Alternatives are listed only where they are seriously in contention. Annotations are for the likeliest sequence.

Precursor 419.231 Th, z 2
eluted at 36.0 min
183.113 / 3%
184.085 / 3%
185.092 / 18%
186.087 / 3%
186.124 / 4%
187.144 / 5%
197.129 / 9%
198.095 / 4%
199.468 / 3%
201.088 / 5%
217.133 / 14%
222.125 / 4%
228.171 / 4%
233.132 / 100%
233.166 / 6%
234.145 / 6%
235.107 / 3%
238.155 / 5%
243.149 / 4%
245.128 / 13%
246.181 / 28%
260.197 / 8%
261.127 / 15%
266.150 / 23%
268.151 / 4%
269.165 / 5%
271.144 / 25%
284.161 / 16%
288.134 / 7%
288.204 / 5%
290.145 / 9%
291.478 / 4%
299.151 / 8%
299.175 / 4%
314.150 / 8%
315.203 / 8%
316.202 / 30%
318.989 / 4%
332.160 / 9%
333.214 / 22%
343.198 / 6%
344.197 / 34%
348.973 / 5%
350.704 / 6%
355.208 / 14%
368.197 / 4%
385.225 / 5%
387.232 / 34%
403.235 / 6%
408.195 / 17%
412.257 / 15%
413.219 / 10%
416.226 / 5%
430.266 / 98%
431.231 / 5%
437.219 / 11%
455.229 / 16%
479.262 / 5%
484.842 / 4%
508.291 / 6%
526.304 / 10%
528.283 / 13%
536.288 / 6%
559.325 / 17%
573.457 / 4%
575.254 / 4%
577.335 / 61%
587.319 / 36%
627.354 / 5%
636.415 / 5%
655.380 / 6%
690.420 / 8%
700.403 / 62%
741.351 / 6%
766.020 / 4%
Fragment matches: {"246.181": "y2", "333.214": "y3", "430.266": "y4", "577.335": "y5", "690.420": "y6", "261.127": "b2", "408.195": "b3", "228.171": "y2-H2O", "315.203": "y3-H2O", "412.257": "y4-H2O", "559.325": "y5-H2O", "197.129": "b2-CH4SO", "344.197": "b3-CH4SO", "528.283": "b5-CH4SO", "627.354": "b6-CH4SO", "233.132": "a2", "387.232": "precursor-CH4SO 2+", "266.150": "internal PSV-H2O", "284.161": "internal PSV", "314.150": "internal FPS-H2O", "332.160": "internal FPS", "431.231": "internal FPSV"}
Peptide: M[+15.9949]IFPSVK (almost certain)
Mods: oxidation on M1
Elemental formula: C39H64N8O10S
Calculated mass: 836.4466 Da
Intensity explained: 55%
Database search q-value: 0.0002
Protein match: Tyrosine--tRNA ligase (tyrS, Q8KEW9)
Neutral mass: 836.447 Da
Residues the ladder does not order: V6-K7

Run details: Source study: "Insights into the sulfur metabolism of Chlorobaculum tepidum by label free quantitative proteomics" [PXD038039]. Source species: Chlorobaculum tepidum TLS. Digest: trypsin. The data were collected using HCD fragmentation.